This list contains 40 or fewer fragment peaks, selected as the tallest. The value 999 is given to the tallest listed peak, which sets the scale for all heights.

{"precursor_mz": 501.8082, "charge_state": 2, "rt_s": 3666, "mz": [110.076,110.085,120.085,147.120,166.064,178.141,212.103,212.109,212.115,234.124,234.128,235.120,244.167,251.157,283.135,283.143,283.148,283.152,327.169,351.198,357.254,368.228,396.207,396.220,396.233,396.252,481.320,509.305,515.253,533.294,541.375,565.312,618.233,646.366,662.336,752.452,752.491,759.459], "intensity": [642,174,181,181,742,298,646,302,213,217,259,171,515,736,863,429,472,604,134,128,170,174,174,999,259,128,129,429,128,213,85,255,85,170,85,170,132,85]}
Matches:
1) IHPNALIPK (0.90)
Modified residues: none
Matched intensity: 12%
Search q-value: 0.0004
Species: Helicobacter pylori
Order not fixed by the main ion series: I1-N4, P8-K9
Annotated peaks: y2 at 244.167; y3 at 357.254; y7-NH3^2 at 368.228; b5 at 533.294; y5 at 541.375; b6 at 646.366; b7 at 759.459

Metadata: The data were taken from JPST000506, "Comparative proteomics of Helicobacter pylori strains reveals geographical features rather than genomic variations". The sample: organism: Helicobacter pylori. Digestion was done with trypsin.